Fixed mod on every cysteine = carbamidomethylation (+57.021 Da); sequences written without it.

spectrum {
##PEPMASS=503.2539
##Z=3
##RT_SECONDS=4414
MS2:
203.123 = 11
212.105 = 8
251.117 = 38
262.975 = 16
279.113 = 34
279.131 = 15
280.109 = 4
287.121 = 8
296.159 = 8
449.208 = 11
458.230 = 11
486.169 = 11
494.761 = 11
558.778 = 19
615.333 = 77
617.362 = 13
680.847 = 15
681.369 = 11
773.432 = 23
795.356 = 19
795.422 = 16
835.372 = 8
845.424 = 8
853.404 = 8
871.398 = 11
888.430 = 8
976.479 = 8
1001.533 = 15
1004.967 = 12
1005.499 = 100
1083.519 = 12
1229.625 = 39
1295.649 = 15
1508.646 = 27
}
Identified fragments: 888.43 [y8] | 1001.53 [y9 +L] | 558.78 [y10^2 +D] | 1229.63 [y11 +L] | 615.33 [y11^2] | 680.85 [y12^2 +M] | 279.11 [b2 +FM] | 251.12 [a2]
Top hit: FMLDLDGTPNKEK (highly likely)
Mods: none; Formula: C66H106N16O22S; Calculated mass: 1506.7388 Da; Precursor mass error: +0.7 ppm; Bond coverage: 5 of 12; Precursor neutral mass: 1506.740 Da; Stretches of unproven order: D6-K13

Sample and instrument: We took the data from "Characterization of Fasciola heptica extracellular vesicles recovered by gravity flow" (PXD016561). The analysed material came from Fasciola hepatica. The study characterises the protein cargo of extracellular vesicles released in vitro by adult Fasciola hepatica and isolated by a gravity flow dialysis method, comparing it with vesicles from differential centrifugation, and tests their immunomodulatory effects on murine dendritic cells. The deposited data are a shotgun proteomics identification of the gravity-flow vesicles. Conditions of this sample: material: extracellular vesicles from excretory-secretory products; time: adult stage, 5 h culture; extract: gravity flow dialysis isolation. enzyme=trypsin.